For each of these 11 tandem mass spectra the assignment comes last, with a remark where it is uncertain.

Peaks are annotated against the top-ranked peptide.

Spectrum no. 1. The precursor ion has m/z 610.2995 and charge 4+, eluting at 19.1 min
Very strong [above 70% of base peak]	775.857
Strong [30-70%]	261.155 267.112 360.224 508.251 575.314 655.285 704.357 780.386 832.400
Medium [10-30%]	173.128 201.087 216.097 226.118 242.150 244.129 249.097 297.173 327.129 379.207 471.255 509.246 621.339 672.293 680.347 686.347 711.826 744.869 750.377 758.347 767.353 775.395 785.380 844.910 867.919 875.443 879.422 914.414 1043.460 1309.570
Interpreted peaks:
775.857 b13^2
575.314 y5
261.155 y2
704.357 y6
508.251 b4
780.386 y14^2
360.224 y3
832.400 b14^2
379.207 b3
750.377 b6
844.910 y15^2
744.869 y13^2
775.395 y7
216.097 internal-SQ
621.339 b5
867.919 b15^2
680.347 y12^2
879.422 b7
201.087 internal-EA
244.129 y2-NH3
686.347 y6-H2O
471.255 y4-NH3
242.150 b2
Best match: LQHELEEAEERADIAESQVNK (0.50) or IQHELEEAEERADIAESQVNK (0.50)
The I/L forms fit the peaks equally well.

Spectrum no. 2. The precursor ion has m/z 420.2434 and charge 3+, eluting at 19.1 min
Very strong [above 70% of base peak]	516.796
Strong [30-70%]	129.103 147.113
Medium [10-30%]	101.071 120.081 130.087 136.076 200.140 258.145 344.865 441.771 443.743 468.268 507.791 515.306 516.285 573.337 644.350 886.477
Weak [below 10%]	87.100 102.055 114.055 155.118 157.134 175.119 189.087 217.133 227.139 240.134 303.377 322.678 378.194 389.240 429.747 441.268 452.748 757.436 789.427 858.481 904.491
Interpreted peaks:
516.796 y8^2
129.103 y1-H2O
147.113 y1
130.087 y1-NH3
344.865 y8^3
644.350 internal-PFRKD
507.791 y8-H2O^2
468.268 y7^2
573.337 y9^2
120.081 imm. F
258.145 y2-H2O
114.055 b1
757.436 internal-PFRKDL
389.240 y3
102.055 imm. E
227.139 b2
Best match: (+42.01)-ALPFRKDLEK (0.99)
Residues the ladder does not order: F4-D7, L8-E9

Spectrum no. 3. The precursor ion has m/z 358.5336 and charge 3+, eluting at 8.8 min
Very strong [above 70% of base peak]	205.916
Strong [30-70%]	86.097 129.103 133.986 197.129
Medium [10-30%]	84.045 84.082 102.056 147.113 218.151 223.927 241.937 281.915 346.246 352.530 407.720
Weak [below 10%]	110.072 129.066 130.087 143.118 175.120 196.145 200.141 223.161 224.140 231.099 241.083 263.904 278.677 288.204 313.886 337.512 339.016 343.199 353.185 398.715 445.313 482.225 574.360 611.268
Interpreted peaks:
129.103 y1-H2O
86.097 imm. L/I
102.056 imm. E
84.082 imm. K-NH3
84.045 imm. E-H2O
407.720 y7-H2O^2
218.151 y2
346.246 y3
352.530 parent-H2O^3
147.113 y1
130.087 y1-NH3
445.313 y4
343.199 a3
223.161 y4^2
278.677 y5-H2O^2
482.225 b4-H2O
353.185 b3-H2O
224.140 b2-H2O
574.360 y5
611.268 b5-H2O
200.141 y2-H2O
Best match: QLEEEVKAK (0.99)
Residues the ladder does not order: Q1-E4

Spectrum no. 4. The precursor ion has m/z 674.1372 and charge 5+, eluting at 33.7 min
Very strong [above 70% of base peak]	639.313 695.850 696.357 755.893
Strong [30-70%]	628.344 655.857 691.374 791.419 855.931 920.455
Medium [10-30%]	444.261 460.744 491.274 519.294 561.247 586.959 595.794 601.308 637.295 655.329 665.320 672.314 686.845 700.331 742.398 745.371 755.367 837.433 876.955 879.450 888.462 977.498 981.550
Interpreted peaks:
755.893 y13^2
791.419 y14^2
855.931 y15^2
691.374 y12^2
655.857 y11^2
920.455 y16^2
981.550 y8
755.367 b13-H2O^2
672.314 b11^2
491.274 y8^2
Best match: QVEQEKC(+57.02)ELQAALEEAEASLEHEEGKILR (0.45) or QVEQEKC(+57.02)EIQAALEEAEASLEHEEGKILR (0.45)
The I/L forms fit the peaks equally well.

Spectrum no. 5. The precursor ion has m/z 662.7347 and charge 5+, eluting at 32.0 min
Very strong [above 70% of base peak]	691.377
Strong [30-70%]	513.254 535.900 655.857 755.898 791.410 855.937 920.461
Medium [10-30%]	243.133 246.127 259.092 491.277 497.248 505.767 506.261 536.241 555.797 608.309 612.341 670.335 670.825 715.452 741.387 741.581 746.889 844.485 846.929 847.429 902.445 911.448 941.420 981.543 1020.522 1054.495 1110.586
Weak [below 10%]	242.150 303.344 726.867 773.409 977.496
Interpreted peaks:
691.377 y12^2
791.410 y14^2
655.857 y11^2
755.898 y13^2
855.937 y15^2
920.461 y16^2
491.277 y8^2
1110.586 y9
981.543 y8
847.429 y15-NH3^2
911.448 y16-H2O^2
746.889 y13-H2O^2
846.929 y15-H2O^2
612.341 y10^2
536.241 b5-H2O
844.485 y7
1054.495 b9-NH3
259.092 internal-EE
243.133 internal-LE
715.452 y6
555.797 y9^2
726.867 b13-H2O^2
242.150 internal-LQ
Best match: (-17.03)-QLEAEKM(+15.99)ELQSALEEAEASLEHEEGKILR (0.90)
Residues the ladder does not order: Q1-L13, E24-R29

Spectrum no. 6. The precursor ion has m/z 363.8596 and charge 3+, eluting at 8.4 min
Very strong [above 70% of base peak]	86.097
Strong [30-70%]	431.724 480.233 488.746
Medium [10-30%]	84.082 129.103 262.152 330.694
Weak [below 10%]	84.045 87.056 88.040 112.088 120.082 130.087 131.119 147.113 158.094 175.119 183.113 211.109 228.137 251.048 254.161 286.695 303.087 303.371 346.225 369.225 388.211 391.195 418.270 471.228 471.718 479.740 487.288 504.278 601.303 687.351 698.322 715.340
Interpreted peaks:
86.097 imm. L/I
488.746 y8^2
480.233 y8-NH3^2
431.724 y7^2
262.152 y2
330.694 y5^2
175.119 y1
479.740 y8-H2O^2
504.278 y4
112.088 imm. R-NH3
391.195 y3
211.109 b2-NH3
388.211 y6^2
158.094 y1-NH3
88.040 imm. D
87.056 imm. N
84.045 imm. E-H2O
228.137 b2
Best match: LNSDRLESR (0.99)
Residues the ladder does not order: none

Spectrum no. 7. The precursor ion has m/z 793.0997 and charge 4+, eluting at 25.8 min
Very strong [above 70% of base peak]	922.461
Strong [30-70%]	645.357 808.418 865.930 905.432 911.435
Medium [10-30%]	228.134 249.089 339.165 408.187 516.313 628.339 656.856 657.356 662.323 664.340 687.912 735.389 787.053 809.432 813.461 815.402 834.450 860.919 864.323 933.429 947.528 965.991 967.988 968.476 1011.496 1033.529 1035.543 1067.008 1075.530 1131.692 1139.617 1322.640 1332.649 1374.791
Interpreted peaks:
922.461 y7
905.432 y7-NH3
808.418 y6
645.357 y5
1035.543 y8
516.313 y4
864.323 b7
228.134 internal-VAG
249.089 b2
Best match: M(+15.99)TEEEVEMLVAGHEDSNGC(+57.02)INYEELVR (0.85) or something else (0.15)
Residues the ladder does not order: M1-T2, E3-E7, M8-C19, E24-R27

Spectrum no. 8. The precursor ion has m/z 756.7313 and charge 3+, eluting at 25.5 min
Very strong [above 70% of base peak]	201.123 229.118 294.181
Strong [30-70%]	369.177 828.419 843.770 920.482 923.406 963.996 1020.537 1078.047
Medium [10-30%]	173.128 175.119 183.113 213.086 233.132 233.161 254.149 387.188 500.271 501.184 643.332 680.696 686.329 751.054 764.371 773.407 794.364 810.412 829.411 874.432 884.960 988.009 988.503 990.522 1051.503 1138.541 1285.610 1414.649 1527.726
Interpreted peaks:
294.181 y2
229.118 b2
201.123 a2
963.996 y16^2
1078.047 y18^2
828.419 y13^2
923.406 y7
1020.537 y17^2
920.482 y15^2
884.960 y14^2
1138.541 y9
988.503 b17^2 M+1
1414.649 y11
500.271 b5
1285.610 y10
680.696 y17^3
764.371 y12^2
1527.726 y12
794.364 y6
387.188 internal-DLSA
988.009 b17^2
1051.503 y8
751.054 parent-NH3^3
Best match: IDLSAIKIEFSKEQQDEFK (0.99)
Residues the ladder does not order: Q14-E17, F18-K19

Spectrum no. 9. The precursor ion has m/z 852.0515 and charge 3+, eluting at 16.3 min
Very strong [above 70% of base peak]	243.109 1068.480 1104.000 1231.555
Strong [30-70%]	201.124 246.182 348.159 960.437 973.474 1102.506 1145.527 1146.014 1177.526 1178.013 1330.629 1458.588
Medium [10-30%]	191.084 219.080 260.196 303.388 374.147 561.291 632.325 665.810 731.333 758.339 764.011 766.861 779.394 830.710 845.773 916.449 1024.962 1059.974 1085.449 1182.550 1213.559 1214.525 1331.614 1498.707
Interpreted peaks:
1104.000 y18^2
1068.480 y17^2
201.124 b2
1177.526 y19^2
348.159 b3
960.437 y15^2
260.196 y2
1024.962 y16^2
1182.550 y9
1498.707 y12
1059.974 y17-NH3^2
Best match: SLM(+15.99)ASEEEYSTKEDKYEEEIK (0.90)
Residues the ladder does not order: S1-L2, E7-Y9, S10-K12, E13-E19, I20-K21

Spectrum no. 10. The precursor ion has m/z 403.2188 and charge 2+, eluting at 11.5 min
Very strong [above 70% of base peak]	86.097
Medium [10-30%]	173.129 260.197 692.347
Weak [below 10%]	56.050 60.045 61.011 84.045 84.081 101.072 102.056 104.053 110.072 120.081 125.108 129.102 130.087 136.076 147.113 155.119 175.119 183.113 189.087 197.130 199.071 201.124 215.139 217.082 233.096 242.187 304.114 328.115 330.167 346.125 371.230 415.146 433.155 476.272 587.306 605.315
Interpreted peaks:
86.097 imm. L/I
173.129 a2
260.197 y2
147.113 y1
476.272 y4
217.082 internal-ES
102.056 imm. E
129.102 y1-H2O
201.124 b2
605.315 y5
84.081 imm. K-NH3
84.045 imm. E-H2O
371.230 y3-H2O
130.087 y1-NH3
346.125 internal-ESE
199.071 internal-ES-H2O
183.113 b2-H2O
328.115 internal-ESE-H2O
189.087 internal-ES-CO
60.045 imm. S
330.167 b3
242.187 y2-H2O
587.306 y5-H2O
Best match: VTESEIK (0.90)
Residues the ladder does not order: V1-T2, S4-E5

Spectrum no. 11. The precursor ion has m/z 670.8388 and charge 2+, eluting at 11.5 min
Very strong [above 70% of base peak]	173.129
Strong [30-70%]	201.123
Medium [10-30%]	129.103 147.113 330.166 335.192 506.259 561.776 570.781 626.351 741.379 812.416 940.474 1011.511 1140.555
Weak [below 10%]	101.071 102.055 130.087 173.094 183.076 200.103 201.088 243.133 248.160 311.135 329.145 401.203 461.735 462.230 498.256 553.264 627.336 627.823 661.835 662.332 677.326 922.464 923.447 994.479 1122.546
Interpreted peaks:
173.129 a2
201.123 b2
1011.511 y9
812.416 y7
330.166 b3
1140.555 y10
570.781 y10^2
940.474 y8
506.259 y9^2
561.776 y10-H2O^2
147.113 y1
626.351 y5
741.379 y6
335.192 y3
129.103 y1-H2O
923.447 y8-NH3
401.203 b4
498.256 y4
248.160 y2
130.087 y1-NH3
200.103 internal-AQ
311.135 internal-EAQ-H2O
102.055 imm. E
462.230 y8-NH3^2
1122.546 y10-H2O
183.076 internal-EA-H2O
922.464 y8-H2O
201.088 internal-EA
662.332 parent-NH3^2
101.071 imm. Q
329.145 internal-EAQ
173.094 internal-EA-CO
461.735 y8-H2O^2
243.133 internal-LE
994.479 y9-NH3
661.835 parent-H2O^2
Best match: SLEAQADKYSTK (0.99)
Residues the ladder does not order: S1-L2

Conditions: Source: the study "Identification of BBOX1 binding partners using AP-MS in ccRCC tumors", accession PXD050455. The analysed material came from Homo sapiens. Sample details: material: cell-derived xenograft tumor; extract: HA-agarose immunoprecipitate, tryptic digest. Proteolysis: trypsin. Fragment spectra were generated by HCD and measured on Q Exactive HF.